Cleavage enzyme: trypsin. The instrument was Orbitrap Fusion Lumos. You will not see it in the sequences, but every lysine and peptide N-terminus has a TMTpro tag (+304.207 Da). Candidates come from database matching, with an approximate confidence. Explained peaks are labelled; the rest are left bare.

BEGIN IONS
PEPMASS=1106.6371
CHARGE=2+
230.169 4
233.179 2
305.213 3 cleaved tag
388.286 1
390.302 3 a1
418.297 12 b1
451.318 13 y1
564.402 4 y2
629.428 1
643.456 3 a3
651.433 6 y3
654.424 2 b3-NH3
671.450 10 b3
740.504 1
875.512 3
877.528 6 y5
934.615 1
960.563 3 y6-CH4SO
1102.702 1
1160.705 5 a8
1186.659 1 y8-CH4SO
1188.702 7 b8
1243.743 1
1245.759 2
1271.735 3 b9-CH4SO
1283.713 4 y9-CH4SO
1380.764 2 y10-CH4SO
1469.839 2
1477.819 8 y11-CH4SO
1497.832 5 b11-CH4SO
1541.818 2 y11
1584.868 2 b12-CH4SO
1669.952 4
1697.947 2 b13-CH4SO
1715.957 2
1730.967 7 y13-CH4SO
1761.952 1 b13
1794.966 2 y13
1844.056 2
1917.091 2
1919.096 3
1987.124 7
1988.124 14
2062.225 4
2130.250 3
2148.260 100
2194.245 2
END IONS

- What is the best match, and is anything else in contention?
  {"LPRPPPPEM[Oxidation]PESLK": 0.99}

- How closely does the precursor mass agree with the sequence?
  Theoretical m/z = 1106.6364, thus error = +0.6 ppm.

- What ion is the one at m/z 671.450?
  You are looking at b3 at m/z 671.450, which corresponds to the first 3 residues (LPR), charge 1+.

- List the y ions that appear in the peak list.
  y1, y2, y3, y5, y11 and y13.

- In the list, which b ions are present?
  b1, b3, b8 and b13.